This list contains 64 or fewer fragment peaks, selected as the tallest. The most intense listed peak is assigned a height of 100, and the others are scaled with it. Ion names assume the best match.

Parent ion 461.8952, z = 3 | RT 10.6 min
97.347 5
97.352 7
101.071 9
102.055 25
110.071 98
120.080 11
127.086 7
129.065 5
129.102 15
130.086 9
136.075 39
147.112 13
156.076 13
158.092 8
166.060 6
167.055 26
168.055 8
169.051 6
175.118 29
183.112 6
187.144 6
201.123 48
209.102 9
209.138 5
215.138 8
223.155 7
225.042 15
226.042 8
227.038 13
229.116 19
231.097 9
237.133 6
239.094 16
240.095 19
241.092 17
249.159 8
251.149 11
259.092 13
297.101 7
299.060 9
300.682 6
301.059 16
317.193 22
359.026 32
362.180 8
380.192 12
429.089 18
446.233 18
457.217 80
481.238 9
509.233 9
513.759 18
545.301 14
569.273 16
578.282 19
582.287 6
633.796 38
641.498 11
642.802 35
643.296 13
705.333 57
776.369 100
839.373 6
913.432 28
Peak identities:
mz,ion
175.118,y1+
317.193,y3+
446.233,y4+
545.301,y5+
705.333,y6+
776.369,y7+
913.432,y8+
457.217,y8++
513.759,y9++
578.282,y10++
642.802,y11++
229.116,b2+
839.373,b7+
158.092,y1-NH3+
569.273,y10-H2O++
633.796,y11-H2O++
201.123,a2+
209.102,HA internal
223.155,LH-CO internal
231.097,EE-CO internal
251.149,LH internal
259.092,EE internal
362.180,ELH-H2O internal
380.192,ELH internal
509.233,EELH internal
102.055,imm E
110.071,imm H
Proposed peptide: VEELHAC(cam)VEAAR (firm, 99%)
Modifications: carbamidomethylation on C7
Formula: C57H94N18O20S
Theoretical neutral mass: 1382.6612 Da
Error: +1.8 ppm
Matched intensity: 64%
Bond coverage: 10 of 11
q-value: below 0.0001
Protein match: Nuclear mitotic apparatus protein 1 (NUMA1, A0A8I3N6X9)
Location: 651-662
Taxon: Canis lupus
Observed mass: 1382.664 Da
Order taken from the database: none

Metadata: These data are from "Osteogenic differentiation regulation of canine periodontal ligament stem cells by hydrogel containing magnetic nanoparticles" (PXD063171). Species of origin: Canis lupus lupus. Recorded for this sample: material: periodontal ligament stem cells. The protein sample was treated with trypsin for digestion. Source instrument: Q Exactive.